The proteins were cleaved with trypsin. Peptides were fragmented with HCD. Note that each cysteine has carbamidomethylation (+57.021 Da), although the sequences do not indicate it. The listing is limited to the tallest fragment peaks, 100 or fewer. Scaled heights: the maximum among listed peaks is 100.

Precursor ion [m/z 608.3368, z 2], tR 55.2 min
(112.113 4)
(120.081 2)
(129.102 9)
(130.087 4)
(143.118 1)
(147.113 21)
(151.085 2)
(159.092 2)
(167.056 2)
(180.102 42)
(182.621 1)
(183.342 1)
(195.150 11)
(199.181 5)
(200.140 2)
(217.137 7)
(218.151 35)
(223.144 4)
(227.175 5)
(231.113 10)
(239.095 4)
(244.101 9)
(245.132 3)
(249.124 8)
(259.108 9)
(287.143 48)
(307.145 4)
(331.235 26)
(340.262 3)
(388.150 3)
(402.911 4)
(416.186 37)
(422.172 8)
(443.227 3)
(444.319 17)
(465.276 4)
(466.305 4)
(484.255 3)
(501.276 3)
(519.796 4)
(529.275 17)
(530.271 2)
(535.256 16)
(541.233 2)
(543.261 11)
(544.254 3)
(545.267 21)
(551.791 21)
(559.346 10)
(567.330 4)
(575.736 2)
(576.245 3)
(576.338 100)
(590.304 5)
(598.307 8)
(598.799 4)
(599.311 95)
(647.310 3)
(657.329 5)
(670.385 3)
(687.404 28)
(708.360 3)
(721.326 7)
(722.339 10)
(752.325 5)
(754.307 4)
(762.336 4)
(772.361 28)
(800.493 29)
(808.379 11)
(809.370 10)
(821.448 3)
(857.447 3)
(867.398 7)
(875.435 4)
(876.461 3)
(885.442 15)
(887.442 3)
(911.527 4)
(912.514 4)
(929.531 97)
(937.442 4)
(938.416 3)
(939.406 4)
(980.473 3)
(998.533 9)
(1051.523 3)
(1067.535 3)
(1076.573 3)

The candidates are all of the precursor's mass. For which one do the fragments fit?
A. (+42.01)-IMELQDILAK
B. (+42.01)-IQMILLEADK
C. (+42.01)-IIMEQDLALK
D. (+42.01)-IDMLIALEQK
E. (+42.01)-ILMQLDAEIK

The answer is A. b and y ions matched to peaks: 15 for A, 1 for B, 9 for C, 1 for D and 1 for E.

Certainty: 99%
Matched peaks:
- y1+, 147.113
- y2+, 218.151
- y3+, 331.235
- y4+, 444.319
- y5+, 559.346
- y6+, 687.404
- y7+, 800.493
- y8+, 929.531
- b2+, 287.143
- b3+, 416.186
- b4+, 529.275
- b5+, 657.329
- b6+, 772.361
- b7+, 885.442
- b8+, 998.533
- y1-H2O+, 129.102
- y1-NH3+, 130.087
- y2-H2O+, 200.140
- y6-NH3+, 670.385
- y8-H2O+, 911.527
- y8-NH3+, 912.514
- a4+, 501.276
- a7+, 857.447
- internal-IL-CO, 199.181
- internal-IL, 227.175